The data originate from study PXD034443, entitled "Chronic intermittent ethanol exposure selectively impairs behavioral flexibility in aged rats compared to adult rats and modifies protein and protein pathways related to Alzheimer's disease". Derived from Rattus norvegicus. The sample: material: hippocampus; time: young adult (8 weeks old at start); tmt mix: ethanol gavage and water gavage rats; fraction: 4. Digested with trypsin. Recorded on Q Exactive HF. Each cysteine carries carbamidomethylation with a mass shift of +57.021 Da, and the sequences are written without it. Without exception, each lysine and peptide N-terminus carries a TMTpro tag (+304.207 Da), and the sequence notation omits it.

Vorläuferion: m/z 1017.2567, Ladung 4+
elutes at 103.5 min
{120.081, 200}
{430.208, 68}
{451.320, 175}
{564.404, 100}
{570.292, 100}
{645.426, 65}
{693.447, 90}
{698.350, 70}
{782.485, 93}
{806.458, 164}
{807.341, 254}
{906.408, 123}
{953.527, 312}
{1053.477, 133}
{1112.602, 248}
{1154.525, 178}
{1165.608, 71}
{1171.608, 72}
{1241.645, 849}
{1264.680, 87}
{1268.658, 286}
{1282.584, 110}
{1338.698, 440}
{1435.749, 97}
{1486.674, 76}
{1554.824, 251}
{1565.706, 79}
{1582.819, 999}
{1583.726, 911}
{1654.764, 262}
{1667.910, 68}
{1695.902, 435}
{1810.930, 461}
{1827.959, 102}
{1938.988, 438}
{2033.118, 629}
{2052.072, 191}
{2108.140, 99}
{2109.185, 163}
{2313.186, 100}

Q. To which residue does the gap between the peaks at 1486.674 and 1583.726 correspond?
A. A difference of 97.052 is observed; it matches proline (P), residue mass 97.053.

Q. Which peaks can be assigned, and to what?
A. 807.341 y6, 906.408 y7, 1053.477 y8, 1154.525 y9, 1282.584 y10, 1486.674 y12, 1583.726 y13, 1654.764 y14, 645.426 b3, 782.485 b4, 1112.602 b7, 1241.645 b8, 1338.698 b9, 1435.749 b10, 1582.819 b11, 1695.902 b12, 1810.930 b13, 1938.988 b14, 2052.072 b15, 2313.186 b18, 1565.706 y13-H2O, 1554.824 a11, 1667.910 a12, 430.208 internal PGFQ, 570.292 internal PPFID, 698.350 internal PPFIDQ, 120.081 F immonium

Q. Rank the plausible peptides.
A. VQIHSQDEPPFIDQLGFGVAPGFQTFVSCQEQR
Certainty: very high, 99%
Competing matches: -